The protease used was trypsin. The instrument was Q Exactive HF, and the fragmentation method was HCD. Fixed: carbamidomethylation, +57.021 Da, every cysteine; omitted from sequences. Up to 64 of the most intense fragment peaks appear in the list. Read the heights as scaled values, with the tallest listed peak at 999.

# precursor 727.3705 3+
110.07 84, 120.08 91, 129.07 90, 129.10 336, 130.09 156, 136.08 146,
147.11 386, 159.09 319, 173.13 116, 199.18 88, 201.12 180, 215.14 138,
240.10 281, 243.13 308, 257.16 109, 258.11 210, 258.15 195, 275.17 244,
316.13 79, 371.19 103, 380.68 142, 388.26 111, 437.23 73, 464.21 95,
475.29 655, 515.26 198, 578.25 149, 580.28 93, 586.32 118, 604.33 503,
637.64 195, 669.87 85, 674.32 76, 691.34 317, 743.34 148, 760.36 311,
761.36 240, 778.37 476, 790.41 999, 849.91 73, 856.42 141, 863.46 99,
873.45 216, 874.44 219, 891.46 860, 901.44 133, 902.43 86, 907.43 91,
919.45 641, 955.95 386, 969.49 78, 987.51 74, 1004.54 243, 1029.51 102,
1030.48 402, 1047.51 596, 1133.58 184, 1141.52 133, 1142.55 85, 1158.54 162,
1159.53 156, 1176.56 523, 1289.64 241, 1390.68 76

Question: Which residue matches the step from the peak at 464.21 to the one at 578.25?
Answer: Here the gap is 114.04, a match for asparagine (N) with its residue mass of 114.04.

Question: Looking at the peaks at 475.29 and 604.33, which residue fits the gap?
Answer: A gap of 129.04 fits glutamate (E), residue mass 129.04.

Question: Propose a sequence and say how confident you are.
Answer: GDKYNLSILEQEWESLQK, 99%

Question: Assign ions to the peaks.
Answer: 147.11 -> y1, 275.17 -> y2, 388.26 -> y3, 475.29 -> y4, 604.33 -> y5, 790.41 -> y6, 919.45 -> y7, 1047.51 -> y8, 1176.56 -> y9, 1289.64 -> y10, 464.21 -> b4, 578.25 -> b5, 691.34 -> b6, 778.37 -> b7, 891.46 -> b8, 1004.54 -> b9, 1133.58 -> b10, 1390.68 -> b12, 129.10 -> y1-H2O, 130.09 -> y1-NH3, 257.16 -> y2-H2O, 258.15 -> y2-NH3, 586.32 -> y5-H2O, 901.44 -> y7-H2O, 902.43 -> y7-NH3, 1029.51 -> y8-H2O, 1030.48 -> y8-NH3, 515.26 -> y8-H2O 2+, 1158.54 -> y9-H2O, 1159.53 -> y9-NH3, 674.32 -> b6-NH3, 760.36 -> b7-H2O, 380.68 -> b7-H2O 2+, 873.45 -> b8-H2O, 437.23 -> b8-H2O 2+, 987.51 -> b9-NH3, 863.46 -> a8, 173.13 -> internal-LS-CO, 201.12 -> internal-LS, 215.14 -> internal-LE-CO, 240.10 -> internal-EQ-H2O, 243.13 -> internal-LE, 258.11 -> internal-EQ, 316.13 -> internal-EW, 371.19 -> internal-LEQ, 136.08 -> Y immonium, 159.09 -> W immonium